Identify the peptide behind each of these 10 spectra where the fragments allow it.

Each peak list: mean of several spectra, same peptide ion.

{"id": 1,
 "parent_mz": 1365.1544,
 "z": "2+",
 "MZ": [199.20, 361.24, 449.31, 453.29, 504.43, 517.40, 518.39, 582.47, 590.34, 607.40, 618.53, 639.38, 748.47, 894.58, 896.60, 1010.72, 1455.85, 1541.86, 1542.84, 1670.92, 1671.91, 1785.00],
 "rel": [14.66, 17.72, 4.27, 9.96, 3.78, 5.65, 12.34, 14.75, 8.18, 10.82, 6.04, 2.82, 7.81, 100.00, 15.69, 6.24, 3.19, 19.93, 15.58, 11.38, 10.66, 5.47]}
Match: ENYISPELLESQVMSDPFDQFLK [60%]; alternatively other [40%]
Matched peaks: y7 at 894.58 | y13 at 1541.86 | y13 iso1 at 1542.84 | y4-NH3 at 518.39 | y14 at 1670.92 | b5 at 607.40 | y14 iso1 at 1671.91 | b5-NH3 at 590.34 | y4-H2O at 517.40

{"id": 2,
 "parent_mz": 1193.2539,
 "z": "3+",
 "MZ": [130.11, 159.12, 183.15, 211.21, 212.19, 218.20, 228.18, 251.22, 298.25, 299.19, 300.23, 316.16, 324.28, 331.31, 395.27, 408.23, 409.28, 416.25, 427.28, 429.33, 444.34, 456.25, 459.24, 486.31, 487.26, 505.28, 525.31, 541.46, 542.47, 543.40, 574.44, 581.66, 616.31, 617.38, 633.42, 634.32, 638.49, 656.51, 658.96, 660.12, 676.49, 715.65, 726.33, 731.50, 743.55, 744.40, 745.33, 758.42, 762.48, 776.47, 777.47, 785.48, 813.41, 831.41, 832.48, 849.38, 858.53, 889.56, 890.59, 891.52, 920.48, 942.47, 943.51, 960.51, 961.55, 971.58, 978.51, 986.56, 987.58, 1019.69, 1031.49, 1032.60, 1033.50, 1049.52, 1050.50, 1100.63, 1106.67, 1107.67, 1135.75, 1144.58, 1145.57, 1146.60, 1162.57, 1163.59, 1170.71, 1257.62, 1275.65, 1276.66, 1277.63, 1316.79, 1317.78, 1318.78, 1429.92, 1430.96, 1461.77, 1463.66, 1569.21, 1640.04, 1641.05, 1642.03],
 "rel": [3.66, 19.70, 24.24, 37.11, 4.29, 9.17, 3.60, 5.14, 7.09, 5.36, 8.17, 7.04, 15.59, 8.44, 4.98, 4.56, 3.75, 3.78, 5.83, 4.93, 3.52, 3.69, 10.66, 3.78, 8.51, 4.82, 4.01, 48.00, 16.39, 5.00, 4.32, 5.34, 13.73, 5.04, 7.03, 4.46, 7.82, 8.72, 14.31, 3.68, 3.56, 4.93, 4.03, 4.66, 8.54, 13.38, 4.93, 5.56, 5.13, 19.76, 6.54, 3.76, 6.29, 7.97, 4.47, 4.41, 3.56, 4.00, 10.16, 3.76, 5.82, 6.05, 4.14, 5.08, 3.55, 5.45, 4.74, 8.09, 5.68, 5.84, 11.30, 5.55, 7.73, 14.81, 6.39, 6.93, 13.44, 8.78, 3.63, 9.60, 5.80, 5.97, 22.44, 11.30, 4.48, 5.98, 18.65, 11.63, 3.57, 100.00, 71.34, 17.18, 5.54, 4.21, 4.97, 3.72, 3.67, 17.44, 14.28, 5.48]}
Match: EPDYEQSEAILW[Oxidation]ESTGSPLIPLSEFSDPIIAK [99%]
Matched peaks: y12 at 1316.79 | y12 iso1 at 1317.78 | y5 at 541.46 | b10 at 1162.57 | b11 at 1275.65 | y15 at 1640.04 | y5 iso1 at 542.47 | b3-H2O at 324.28 | b9 at 1049.52 | y12++ at 658.96 | y15 iso1 at 1641.05 | b5-H2O at 616.31 | y10 at 1106.67 | b6-H2O at 744.40 | b11 iso1 at 1276.66 | b9-H2O at 1031.49 | b10 iso1 at 1163.59 | y8 at 890.59 | b10-H2O at 1144.58 | y2 at 218.20 | y10 iso1 at 1107.67 | y6 at 656.51 | y7 at 743.55 | b4-H2O at 487.26 | y3 at 331.31 | y19++ at 986.56 | b7-H2O at 831.41 | b9 iso1 at 1050.50 | b11-H2O at 1257.62 | y9 at 1019.69 | b9-H2O iso1 at 1032.60 | y13 at 1429.92 | b6 at 762.48 | b8-H2O at 960.51 | b5-H2O iso1 at 617.38 | b26++ at 1461.77 | b4 at 505.28 | b8 at 978.51 | b7 at 849.38 | y13 iso1 at 1430.96 | y8 iso1 at 891.52 | b8-H2O iso1 at 961.55 | y4 at 444.34

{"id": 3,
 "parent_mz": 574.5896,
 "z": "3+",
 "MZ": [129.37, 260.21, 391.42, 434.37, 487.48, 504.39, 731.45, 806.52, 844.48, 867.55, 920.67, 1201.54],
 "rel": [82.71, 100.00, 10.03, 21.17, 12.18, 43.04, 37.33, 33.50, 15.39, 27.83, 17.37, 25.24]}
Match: C[Carbamidomethyl]TMSDMEHIIEDLK [60%]; alternatively other [40%]
Matched peaks: y2 at 260.21 | y1-H2O at 129.37 | y4 at 504.39 | y7 at 867.55 | y7++ at 434.37

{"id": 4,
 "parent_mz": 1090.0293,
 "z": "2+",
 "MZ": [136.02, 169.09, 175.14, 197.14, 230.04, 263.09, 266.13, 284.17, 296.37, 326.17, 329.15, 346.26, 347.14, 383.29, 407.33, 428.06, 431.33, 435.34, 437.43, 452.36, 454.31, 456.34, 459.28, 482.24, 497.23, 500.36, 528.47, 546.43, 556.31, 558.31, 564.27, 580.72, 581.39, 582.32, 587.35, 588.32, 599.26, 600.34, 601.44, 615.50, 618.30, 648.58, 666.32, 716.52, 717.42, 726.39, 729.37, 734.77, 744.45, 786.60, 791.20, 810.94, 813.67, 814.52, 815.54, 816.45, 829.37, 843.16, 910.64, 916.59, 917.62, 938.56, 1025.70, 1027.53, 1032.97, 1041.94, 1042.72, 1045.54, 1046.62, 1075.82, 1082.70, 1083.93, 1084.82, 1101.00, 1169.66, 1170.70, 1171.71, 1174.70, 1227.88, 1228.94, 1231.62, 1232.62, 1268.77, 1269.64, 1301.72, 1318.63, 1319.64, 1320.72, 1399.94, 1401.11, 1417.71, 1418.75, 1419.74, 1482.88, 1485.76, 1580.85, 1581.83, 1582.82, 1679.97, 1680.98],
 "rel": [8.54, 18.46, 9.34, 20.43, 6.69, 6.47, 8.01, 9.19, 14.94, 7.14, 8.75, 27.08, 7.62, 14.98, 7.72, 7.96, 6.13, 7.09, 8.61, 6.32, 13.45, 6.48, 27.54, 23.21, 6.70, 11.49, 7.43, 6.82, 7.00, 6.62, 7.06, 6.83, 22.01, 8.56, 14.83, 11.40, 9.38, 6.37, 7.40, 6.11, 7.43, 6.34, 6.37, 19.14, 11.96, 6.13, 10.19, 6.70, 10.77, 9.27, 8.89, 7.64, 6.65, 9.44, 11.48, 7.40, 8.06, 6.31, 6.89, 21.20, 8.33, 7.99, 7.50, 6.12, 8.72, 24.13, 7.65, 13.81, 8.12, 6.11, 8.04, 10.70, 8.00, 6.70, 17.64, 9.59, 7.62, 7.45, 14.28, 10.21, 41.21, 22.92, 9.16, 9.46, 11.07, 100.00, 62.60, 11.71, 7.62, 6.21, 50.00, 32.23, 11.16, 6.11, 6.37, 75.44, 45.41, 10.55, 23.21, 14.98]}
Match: ESSPVVYVSGEESIEQIGNR [99%]
Matched peaks: y12 at 1318.63 | y14 at 1580.85 | y12 iso1 at 1319.64 | y13 at 1417.71 | y14 iso1 at 1581.83 | y11 at 1231.62 | y13 iso1 at 1418.75 | y4 at 459.28 | y3 at 346.26 | b5-H2O at 482.24 | y15 at 1679.97 | y11 iso1 at 1232.62 | b6-H2O at 581.39 | y8 at 916.59 | y6 at 716.52 | b4-H2O at 383.29 | y15 iso1 at 1680.98 | y5 at 587.35 | y9 at 1045.54 | b5 at 500.36 | b7-H2O at 744.45 | b6 at 599.26 | y1 at 175.14 | y14++ at 791.20 | y3-NH3 at 329.15 | b6-H2O iso1 at 582.32 | Y immonium at 136.02 | y8 iso1 at 917.62 | y9 iso1 at 1046.62 | y7 at 829.37 | y17++ at 938.56 | y19++ at 1025.70 | y10 at 1174.70 | y9-H2O at 1027.53

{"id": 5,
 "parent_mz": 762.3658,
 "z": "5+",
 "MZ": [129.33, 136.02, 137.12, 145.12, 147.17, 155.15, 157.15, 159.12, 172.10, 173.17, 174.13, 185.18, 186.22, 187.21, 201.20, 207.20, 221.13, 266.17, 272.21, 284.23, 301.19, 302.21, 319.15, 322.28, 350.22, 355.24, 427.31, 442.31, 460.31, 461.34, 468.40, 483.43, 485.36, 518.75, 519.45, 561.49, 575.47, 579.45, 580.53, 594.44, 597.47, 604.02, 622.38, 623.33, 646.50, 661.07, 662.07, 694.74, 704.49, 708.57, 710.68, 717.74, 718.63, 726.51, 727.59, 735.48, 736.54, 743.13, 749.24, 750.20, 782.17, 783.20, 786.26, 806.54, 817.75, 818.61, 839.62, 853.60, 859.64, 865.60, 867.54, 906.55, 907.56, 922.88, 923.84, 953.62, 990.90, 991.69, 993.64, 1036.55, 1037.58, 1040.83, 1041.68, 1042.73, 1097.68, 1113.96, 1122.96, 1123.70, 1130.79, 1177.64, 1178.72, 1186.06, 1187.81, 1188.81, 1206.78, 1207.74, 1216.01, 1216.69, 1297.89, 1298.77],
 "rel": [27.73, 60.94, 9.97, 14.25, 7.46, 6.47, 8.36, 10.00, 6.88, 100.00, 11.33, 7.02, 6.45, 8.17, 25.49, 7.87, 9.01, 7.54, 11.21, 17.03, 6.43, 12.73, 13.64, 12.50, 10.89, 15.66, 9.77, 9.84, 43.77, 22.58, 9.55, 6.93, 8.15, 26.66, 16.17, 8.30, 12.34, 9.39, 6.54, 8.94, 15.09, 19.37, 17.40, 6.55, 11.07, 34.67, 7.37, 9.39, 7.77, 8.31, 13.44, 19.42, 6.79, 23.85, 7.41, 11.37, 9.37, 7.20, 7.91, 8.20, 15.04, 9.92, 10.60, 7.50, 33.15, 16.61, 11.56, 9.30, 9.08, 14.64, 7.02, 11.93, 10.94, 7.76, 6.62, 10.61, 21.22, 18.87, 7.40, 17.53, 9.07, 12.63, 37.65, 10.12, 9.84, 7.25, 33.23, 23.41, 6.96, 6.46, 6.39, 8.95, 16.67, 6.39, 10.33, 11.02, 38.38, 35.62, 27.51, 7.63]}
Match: AIHYHIADDLGNVQDGTVGHSFTFN[Deamidated]GSNLEELAHK [55%]; alternatively AIHYHIADDLGN[Deamidated]VQDGTVGHSFTFNGSNLEELAHK [25%]; alternatively AIHYHIADDLGNVQ[Deamidated]DGTVGHSFTFNGSNLEELAHK [15%]
Matched peaks (first sequence): Y immonium at 136.02 | b12++ at 661.07 | b9++ at 518.75 | y6 at 726.51 | b11++ at 604.02 | b9 at 1036.55 | b5 at 622.38 | y2 at 284.23 | y3 at 355.24 | y5 at 597.47 | b3 at 322.28 | b10++ at 575.47 | y7 at 839.62 | b6 at 735.48 | y8 at 953.62 | b11 at 1206.78 | y10 at 1097.68 | y4 at 468.40 | y5-H2O at 579.45 | b9 iso1 at 1037.58 | a2 at 157.15 | b4 at 485.36 | y2-H2O at 266.17 | b7 at 806.54 | y1 at 147.17 | y6 iso1 at 727.59 | b2 at 185.18 | b5 iso1 at 623.33

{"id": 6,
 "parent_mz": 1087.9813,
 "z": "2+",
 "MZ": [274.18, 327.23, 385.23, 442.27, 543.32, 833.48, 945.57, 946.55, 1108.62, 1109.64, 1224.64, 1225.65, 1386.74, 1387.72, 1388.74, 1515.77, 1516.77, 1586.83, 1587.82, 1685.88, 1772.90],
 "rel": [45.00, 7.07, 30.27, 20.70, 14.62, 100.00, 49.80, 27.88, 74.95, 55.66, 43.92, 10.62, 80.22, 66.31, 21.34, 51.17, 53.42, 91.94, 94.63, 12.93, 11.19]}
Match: ESGESVAEYDYLPYFYSR [90%]
Matched peaks: y12 iso1 at 1587.82 | y12 at 1586.83 | y10 at 1386.74 | y8 at 1108.62 | y10 iso1 at 1387.72 | y8 iso1 at 1109.64 | y11 iso1 at 1516.77 | y11 at 1515.77 | y7 at 945.57 | b3 at 274.18 | b4-H2O at 385.23 | y7 iso1 at 946.55 | y13 at 1685.88 | y14 at 1772.90

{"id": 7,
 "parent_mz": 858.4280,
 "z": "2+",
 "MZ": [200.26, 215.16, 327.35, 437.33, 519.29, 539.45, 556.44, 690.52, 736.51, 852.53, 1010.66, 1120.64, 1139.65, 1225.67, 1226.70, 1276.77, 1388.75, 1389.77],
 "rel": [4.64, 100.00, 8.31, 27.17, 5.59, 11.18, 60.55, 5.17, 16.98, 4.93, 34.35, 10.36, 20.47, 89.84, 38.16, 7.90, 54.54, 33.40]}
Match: DVIYSEN[Deamidated]GTVTVVYR [90%]
Matched peaks: b2 at 215.16 | y11 at 1225.67 | y12 at 1388.75 | y11 iso1 at 1226.70 | y12 iso1 at 1389.77 | y3 at 437.33 | y6 at 736.51 | y10-H2O at 1120.64 | y4-NH3 at 519.29

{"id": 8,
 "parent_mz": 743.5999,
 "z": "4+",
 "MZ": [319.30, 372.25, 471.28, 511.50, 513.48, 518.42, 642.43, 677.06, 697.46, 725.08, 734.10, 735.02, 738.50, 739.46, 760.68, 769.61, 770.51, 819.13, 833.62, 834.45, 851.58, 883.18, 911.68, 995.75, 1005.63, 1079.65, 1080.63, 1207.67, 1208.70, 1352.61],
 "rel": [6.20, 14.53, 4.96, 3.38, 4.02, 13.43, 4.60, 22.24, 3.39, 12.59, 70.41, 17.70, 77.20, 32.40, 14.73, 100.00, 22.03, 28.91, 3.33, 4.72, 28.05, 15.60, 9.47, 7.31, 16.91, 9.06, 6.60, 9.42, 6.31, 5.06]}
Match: DNDGHGTHTSSTAAGGAVQGADLLGYAAGTAK [90%]
Matched peaks: b17++ at 769.61 | y8 at 738.50 | b16++ at 734.10 | y8 iso1 at 739.46 | b18++ or b26+++ at 819.13 | y9 at 851.58 | b14++ at 677.06 | b19++ at 883.18 | b17-H2O++ at 760.68 | y6 at 518.42 | b16-H2O++ at 725.08 | b20++ at 911.68 | y13 at 1207.67 | y11 at 1079.65 | b22-H2O++ at 995.75 | y11 iso1 at 1080.63 | y13 iso1 at 1208.70 | y3 at 319.30 | b14 at 1352.61 | b8 at 834.45 | b17+++ at 513.48 | b7 at 697.46 | y9-H2O at 833.62

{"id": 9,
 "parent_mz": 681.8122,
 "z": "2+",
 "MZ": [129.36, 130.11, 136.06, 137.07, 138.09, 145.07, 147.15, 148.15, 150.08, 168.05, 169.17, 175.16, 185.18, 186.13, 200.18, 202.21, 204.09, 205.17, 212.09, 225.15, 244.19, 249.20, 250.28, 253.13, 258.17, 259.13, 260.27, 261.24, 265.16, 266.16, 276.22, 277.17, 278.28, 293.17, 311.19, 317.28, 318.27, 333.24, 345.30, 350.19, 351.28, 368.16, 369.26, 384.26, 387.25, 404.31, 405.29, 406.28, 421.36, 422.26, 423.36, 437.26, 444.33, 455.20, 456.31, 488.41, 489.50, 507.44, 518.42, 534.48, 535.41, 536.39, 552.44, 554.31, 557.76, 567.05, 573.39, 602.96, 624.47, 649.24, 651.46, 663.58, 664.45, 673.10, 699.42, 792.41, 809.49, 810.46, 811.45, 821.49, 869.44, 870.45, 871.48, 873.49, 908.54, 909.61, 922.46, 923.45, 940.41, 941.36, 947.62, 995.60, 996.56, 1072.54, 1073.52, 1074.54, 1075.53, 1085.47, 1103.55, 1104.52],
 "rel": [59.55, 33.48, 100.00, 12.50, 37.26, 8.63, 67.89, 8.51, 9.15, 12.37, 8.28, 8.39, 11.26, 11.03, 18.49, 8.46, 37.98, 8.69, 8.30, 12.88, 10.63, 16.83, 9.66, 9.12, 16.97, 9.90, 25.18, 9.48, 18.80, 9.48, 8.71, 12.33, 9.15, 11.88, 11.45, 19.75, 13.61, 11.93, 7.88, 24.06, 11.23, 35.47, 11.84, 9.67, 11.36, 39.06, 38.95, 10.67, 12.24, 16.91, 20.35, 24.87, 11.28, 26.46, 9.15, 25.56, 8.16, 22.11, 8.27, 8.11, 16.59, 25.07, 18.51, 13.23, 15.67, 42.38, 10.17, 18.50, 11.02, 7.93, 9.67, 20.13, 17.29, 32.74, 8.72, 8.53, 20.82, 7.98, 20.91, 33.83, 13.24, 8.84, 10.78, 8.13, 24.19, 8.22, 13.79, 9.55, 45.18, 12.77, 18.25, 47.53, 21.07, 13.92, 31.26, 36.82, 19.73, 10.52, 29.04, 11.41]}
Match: DDHSVQEEYIK [99%]
Matched peaks: Y immonium at 136.06 | y1 at 147.15 | y8 at 995.60 | b8 at 940.41 | y9++ at 567.05 | b3 at 368.16 | y1-NH3 at 130.11 | parent-H2O++ at 673.10 | b9 at 1103.55 | b4 at 455.20 | y2 at 260.27 | b4-H2O at 437.26 | y7 at 908.54 | b3-H2O at 350.19 | y8 iso1 at 996.56 | b7 at 811.45 | y6 at 809.49 | y3 at 423.36 | y4 at 552.44 | b5 at 554.31 | b8 iso1 at 941.36 | b3 iso1 at 369.26 | b9 iso1 at 1104.52 | y10++ at 624.47 | b9-H2O at 1085.47 | b4 iso1 at 456.31 | y6-NH3 at 792.41 | y7 iso1 at 909.61 | y6 iso1 at 810.46

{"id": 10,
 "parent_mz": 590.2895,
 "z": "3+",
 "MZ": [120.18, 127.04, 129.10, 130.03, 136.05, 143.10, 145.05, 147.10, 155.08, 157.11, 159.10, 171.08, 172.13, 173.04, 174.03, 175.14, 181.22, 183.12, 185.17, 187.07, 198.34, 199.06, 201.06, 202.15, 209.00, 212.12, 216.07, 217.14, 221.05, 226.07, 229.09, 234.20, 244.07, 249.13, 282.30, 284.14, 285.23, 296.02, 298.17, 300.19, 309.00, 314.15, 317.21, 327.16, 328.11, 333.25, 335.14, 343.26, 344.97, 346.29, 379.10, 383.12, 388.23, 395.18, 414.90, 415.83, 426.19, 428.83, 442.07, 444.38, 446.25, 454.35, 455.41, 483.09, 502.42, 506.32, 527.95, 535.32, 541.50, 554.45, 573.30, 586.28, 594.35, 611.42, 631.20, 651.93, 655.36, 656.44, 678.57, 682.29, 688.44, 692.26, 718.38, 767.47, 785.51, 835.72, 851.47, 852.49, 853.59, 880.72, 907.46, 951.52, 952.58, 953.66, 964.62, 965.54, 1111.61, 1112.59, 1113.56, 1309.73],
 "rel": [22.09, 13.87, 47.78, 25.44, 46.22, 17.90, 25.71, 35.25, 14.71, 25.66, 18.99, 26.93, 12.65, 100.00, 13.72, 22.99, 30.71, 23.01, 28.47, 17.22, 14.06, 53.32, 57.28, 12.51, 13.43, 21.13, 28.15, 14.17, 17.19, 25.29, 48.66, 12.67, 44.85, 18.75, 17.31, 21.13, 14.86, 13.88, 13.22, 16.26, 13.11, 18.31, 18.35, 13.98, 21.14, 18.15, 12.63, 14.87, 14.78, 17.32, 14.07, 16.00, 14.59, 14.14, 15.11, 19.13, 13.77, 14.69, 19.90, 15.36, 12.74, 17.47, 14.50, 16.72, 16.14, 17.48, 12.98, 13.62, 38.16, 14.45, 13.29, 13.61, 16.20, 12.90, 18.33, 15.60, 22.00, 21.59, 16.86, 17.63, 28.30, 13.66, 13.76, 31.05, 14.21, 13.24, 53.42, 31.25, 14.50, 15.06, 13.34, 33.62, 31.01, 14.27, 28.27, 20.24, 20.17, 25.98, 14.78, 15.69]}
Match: DGATN[Deamidated]PTFLYFSHGLK [99%]
Matched peaks: b2 at 173.04 | y7 at 851.47 | y1-H2O at 129.10 | Y immonium at 136.05 | b3 at 244.07 | b10++ at 541.50 | y1 at 147.10 | y7 iso1 at 852.49 | y6 at 688.44 | y8 at 964.62 | a2 at 145.05 | b3-H2O at 226.07 | F immonium at 120.18 | y11++ at 655.36 | y8 iso1 at 965.54 | y9 at 1111.61 | y3 at 317.21 | y4 at 454.35 | y8++ at 483.09 | y3-NH3 at 300.19 | y11 at 1309.73 | b2-H2O at 155.08 | b4-H2O at 327.16

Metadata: Biological source: Zea mays. The data were collected using HCD fragmentation. Low-resolution MS/MS; allow 0.5 m/z on fragment masses.